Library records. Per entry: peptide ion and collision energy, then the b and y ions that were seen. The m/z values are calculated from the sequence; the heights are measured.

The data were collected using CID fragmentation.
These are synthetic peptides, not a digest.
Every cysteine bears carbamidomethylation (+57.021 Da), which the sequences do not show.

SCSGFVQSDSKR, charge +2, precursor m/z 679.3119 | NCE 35
BEGIN PEAKS
248.070, int 10.1 = b2
303.214, int 4.2 = y2
335.102, int 4.1 = b3
390.246, int 33.1 = y3
392.123, int 4.6 = b4
410.220, int 3.1 = y7^2
483.754, int 2.9 = y8^2
505.273, int 18.0 = y4
512.265, int 24.1 = y9^2
539.192, int 19.0 = b5
555.781, int 80.1 = y10^2
592.256, int 76.1 = b11^2
592.305, int 76.1 = y5
635.796, int 25.0 = y11^2
638.260, int 25.3 = b6
720.363, int 100.0 = y6
766.319, int 6.0 = b7
819.432, int 90.4 = y7
853.351, int 2.3 = b8
966.500, int 21.3 = y8
968.378, int 15.8 = b9
1023.522, int 39.6 = y9
1055.410, int 4.2 = b10
1110.554, int 70.8 = y10
1183.505, int 4.3 = b11
END PEAKS

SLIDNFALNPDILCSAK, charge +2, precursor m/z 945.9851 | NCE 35
BEGIN PEAKS
305.182, int 2.1 = y3
314.207, int 0.8 = b3
429.234, int 2.0 = b4
452.234, int 0.1 = y8^2
465.213, int 10.8 = y4
509.255, int 0.2 = y9^2
543.277, int 2.4 = b5
578.297, int 22.2 = y5
601.316, int 0.6 = y11^2
690.346, int 7.0 = b6
691.381, int 8.5 = y6
761.383, int 7.6 = b7
789.385, int 4.9 = y14^2
806.408, int 2.7 = y7
845.927, int 8.7 = y15^2
874.467, int 14.9 = b8
902.469, int 4.5 = y16^2
903.460, int 100.0 = y8
988.510, int 22.2 = b9
1017.503, int 76.9 = y9
1085.563, int 1.6 = b10
1130.587, int 28.2 = y10
1200.589, int 2.5 = b11
1201.625, int 34.3 = y11
1313.674, int 9.6 = b12
1348.693, int 7.9 = y12
1426.758, int 5.3 = b13
1462.736, int 4.4 = y13
1577.763, int 3.8 = y14
1586.788, int 2.4 = b14
1673.820, int 1.0 = b15
1690.847, int 0.5 = y15
1744.857, int 2.1 = b16
END PEAKS

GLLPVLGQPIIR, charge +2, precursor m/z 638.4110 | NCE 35
BEGIN PEAKS
284.197, int 2.9 = b3
288.203, int 0.5 = y2
342.214, int 0.1 = y6^2
381.250, int 0.4 = b4
398.756, int 0.1 = y7^2
401.287, int 0.1 = y3
448.290, int 0.1 = y8^2
480.318, int 3.3 = b5
496.816, int 100.0 = y9^2
498.340, int 12.6 = y4
553.358, int 12.8 = y10^2
593.402, int 18.0 = b6
609.900, int 0.3 = y11^2
626.398, int 4.4 = y5
650.424, int 2.2 = b7
683.420, int 25.0 = y6
778.482, int 7.4 = b8
796.504, int 8.7 = y7
875.535, int 0.1 = b9
895.572, int 1.2 = y8
988.619, int 0.7 = b10
992.625, int 15.4 = y9
1101.703, int 1.5 = b11
1105.709, int 0.2 = y10
END PEAKS

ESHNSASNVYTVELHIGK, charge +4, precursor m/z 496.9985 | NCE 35
BEGIN PEAKS
147.113, int 1.7 = y1
152.097, int 0.2 = y4^3
159.113, int 10.0 = y3^2
204.134, int 2.1 = y2
217.082, int 3.1 = b2
234.596, int 0.9 = b4^2
265.829, int 1.1 = y7^3
278.112, int 1.8 = b5^2
284.184, int 2.3 = y5^2
299.512, int 5.8 = y8^3
313.630, int 15.8 = b6^2
317.218, int 1.8 = y3
353.866, int 14.4 = y9^3
354.141, int 14.4 = b3
357.146, int 3.9 = b7^2
386.889, int 7.5 = y10^3
398.240, int 18.7 = y7^2
414.168, int 5.3 = b8^2
424.903, int 16.2 = y11^3
448.764, int 53.6 = y8^2
453.914, int 14.2 = y12^3
454.277, int 14.2 = y4
463.702, int 14.7 = b9^2
468.184, int 19.6 = b4
506.603, int 2.0 = y14^3
530.295, int 100.0 = y9^2
544.618, int 2.7 = y15^3
545.233, int 2.9 = b10^2
555.216, int 3.5 = b5
567.361, int 21.5 = y5
579.830, int 29.1 = y10^2
590.304, int 9.2 = y16^3
594.620, int 6.0 = b16^3
595.757, int 3.8 = b11^2
613.627, int 5.5 = b17^3
619.315, int 5.4 = y17^3
626.253, int 1.9 = b6
636.851, int 31.6 = y11^2
645.291, int 8.9 = b12^2
680.367, int 39.8 = y12^2
696.404, int 10.3 = y6
709.813, int 4.2 = b13^2
713.285, int 2.8 = b7
759.402, int 1.4 = y14^2
766.355, int 35.6 = b14^2
795.472, int 8.8 = y7
816.423, int 0.4 = y15^2
827.328, int 4.1 = b8
834.884, int 0.9 = b15^2
891.426, int 0.9 = b16^2
896.520, int 8.2 = y8
926.396, int 1.0 = b9
928.469, int 0.4 = y17^2
1059.583, int 0.2 = y9
1089.460, int 0.3 = b10
END PEAKS

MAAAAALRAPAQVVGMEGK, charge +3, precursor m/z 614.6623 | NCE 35
BEGIN PEAKS
203.085, int 4.7 = b2
204.134, int 2.2 = y2
261.123, int 0.4 = y5^2
274.122, int 13.0 = b3
333.177, int 1.1 = y3
345.159, int 11.1 = b4
360.191, int 0.8 = y7^2
378.713, int 4.4 = b8^2
414.231, int 3.4 = b9^2
416.196, int 12.7 = b5
424.221, int 3.3 = y8^2
462.758, int 2.8 = b10^2
464.217, int 4.2 = y4
487.233, int 16.4 = b6
498.276, int 3.4 = b11^2
508.266, int 16.0 = y10^2
521.239, int 19.2 = y5
543.784, int 10.4 = y11^2
562.306, int 12.5 = b12^2
600.317, int 36.8 = b7
611.840, int 0.7 = b13^2
620.307, int 8.6 = y6
621.835, int 13.1 = y12^2
661.374, int 10.2 = b14^2
678.377, int 36.1 = y13^2
689.885, int 4.1 = b15^2
713.895, int 88.0 = y14^2
719.376, int 14.1 = y7
749.414, int 86.7 = y15^2
755.405, int 4.8 = b16^2
756.419, int 8.4 = b8
784.932, int 44.3 = y16^2
820.451, int 100.0 = y17^2
827.456, int 14.6 = b9
847.434, int 7.4 = y8
848.437, int 5.2 = b18^2
855.970, int 25.6 = y18^2
918.471, int 1.4 = y9
924.508, int 0.2 = b10
995.545, int 0.9 = b11
1015.524, int 2.9 = y10
1086.561, int 2.2 = y11
1123.604, int 0.9 = b12
1321.741, int 0.2 = b14
END PEAKS

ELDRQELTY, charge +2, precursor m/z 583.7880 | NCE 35
BEGIN PEAKS
182.081, int 25.2 = y1
243.134, int 1.3 = b2
283.129, int 76.0 = y2
358.161, int 0.9 = b3
386.185, int 0.6 = b6^2
396.213, int 10.6 = y3
405.211, int 0.6 = y6^2
442.727, int 4.7 = b7^2
462.725, int 1.3 = y7^2
493.251, int 100.0 = b8^2
514.262, int 3.6 = b4
519.267, int 0.8 = y8^2
642.321, int 5.5 = b5
653.314, int 2.6 = y5
771.363, int 14.7 = b6
809.415, int 2.4 = y6
884.447, int 75.9 = b7
924.442, int 7.8 = y7
985.495, int 35.0 = b8
END PEAKS

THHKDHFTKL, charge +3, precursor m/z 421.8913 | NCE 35
BEGIN PEAKS
132.102, int 1.8 = y1
239.114, int 34.2 = b2
252.638, int 1.7 = b4^2
260.197, int 0.3 = y2
310.151, int 8.4 = b5^2
323.190, int 18.8 = y5^2
361.245, int 7.9 = y3
376.173, int 19.3 = b3
380.703, int 6.3 = y6^2
444.751, int 8.8 = y7^2
452.215, int 3.7 = b7^2
502.738, int 1.8 = b8^2
504.268, int 17.1 = b4
508.313, int 6.1 = y4
513.280, int 100.0 = y8^2
566.786, int 20.3 = b9^2
581.809, int 1.7 = y9^2
619.295, int 3.5 = b5
645.372, int 5.0 = y5
756.354, int 0.4 = b6
760.399, int 3.8 = y6
903.422, int 0.7 = b7
1004.470, int 0.9 = b8
END PEAKS